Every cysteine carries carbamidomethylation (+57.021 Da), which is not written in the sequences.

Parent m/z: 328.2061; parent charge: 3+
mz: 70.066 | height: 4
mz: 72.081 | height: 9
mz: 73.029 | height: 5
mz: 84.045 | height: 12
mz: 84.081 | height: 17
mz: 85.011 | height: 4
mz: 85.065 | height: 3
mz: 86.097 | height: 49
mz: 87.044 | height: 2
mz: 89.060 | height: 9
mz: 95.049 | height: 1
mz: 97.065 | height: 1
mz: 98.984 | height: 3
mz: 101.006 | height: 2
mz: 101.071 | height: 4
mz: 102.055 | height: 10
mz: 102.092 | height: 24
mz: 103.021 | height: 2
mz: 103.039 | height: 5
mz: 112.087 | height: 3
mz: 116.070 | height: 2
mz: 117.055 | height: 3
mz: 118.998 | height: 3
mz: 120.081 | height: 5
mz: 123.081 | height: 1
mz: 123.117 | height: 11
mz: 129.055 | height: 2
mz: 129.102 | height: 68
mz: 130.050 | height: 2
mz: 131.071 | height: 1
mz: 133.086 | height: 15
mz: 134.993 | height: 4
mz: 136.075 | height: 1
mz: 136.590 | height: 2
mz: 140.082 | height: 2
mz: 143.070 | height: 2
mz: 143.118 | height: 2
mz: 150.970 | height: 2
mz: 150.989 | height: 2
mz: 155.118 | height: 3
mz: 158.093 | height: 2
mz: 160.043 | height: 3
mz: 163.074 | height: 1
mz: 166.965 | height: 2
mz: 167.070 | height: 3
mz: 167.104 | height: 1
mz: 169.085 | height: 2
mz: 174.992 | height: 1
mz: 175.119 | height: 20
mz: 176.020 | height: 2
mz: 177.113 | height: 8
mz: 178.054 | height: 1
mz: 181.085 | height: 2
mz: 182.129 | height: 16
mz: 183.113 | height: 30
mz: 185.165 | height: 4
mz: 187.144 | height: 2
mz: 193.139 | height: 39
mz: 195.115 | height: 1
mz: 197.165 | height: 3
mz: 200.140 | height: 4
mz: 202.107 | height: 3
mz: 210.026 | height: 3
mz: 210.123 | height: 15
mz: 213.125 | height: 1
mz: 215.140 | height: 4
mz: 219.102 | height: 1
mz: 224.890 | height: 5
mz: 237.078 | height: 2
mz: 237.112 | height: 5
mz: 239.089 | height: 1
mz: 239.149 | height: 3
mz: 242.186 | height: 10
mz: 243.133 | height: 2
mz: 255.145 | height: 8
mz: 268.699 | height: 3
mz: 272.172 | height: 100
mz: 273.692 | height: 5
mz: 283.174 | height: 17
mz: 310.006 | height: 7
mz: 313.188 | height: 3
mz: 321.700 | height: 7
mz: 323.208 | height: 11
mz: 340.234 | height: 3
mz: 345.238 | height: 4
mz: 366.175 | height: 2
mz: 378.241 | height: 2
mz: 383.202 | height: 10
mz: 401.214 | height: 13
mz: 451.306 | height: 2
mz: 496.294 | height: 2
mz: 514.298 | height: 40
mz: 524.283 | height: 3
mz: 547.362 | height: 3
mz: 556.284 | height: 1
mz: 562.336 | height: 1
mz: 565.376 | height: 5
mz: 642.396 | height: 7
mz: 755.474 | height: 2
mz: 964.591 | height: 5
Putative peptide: QVLKLEPR 99%
Mods: none | Chemical formula: C44H79N13O12 | Calculated monoisotopic mass: 981.5971 Da | Share of listed intensity explained: 49% | Bonds covered: 6 of 7 | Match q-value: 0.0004 | Source protein: Glutamine--fructose-6-phosphate aminotransferase [isomerizing] (GFA1, P14742) | Position in protein: 550-557 | Order taken from the database: Q1-V2
Peaks accounted for:
70.066: P immonium
72.081: V immonium
84.045: E-H2O immonium
84.081: K-NH3 immonium
86.097: L/I immonium
101.071: a1
102.055: E immonium
112.087: R-NH3 immonium
136.590: y2(2+)
158.093: y1-NH3
175.119: y1
200.140: a2
210.123: b2-H2O
215.140: LE-CO internal
242.186: LK internal
243.133: LE internal
255.145: y2-NH3
272.172: y2
313.188: y5-NH3(2+)
321.700: y5(2+)
323.208: b3-H2O
378.241: y6(2+)
383.202: y3-H2O
401.214: y3
451.306: b4-H2O
496.294: y4-H2O
514.298: y4
565.376: b5-NH3
642.396: y5
755.474: y6

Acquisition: Organisms in this study: Chlamydomonas reinhardtii and Saccharomyces cerevisiae. Experimental condition: material: cell lysate; medium: full medium with 2% glucose; extract: GFP-Trap co-immunoprecipitation, on-bead tryptic digest. Proteins were subjected to digestion with trypsin. Acquisition was done on Q Exactive HF. These are deconvoluted peaks, so an ion of higher charge, the precursor included, can appear at its 1+ m/z.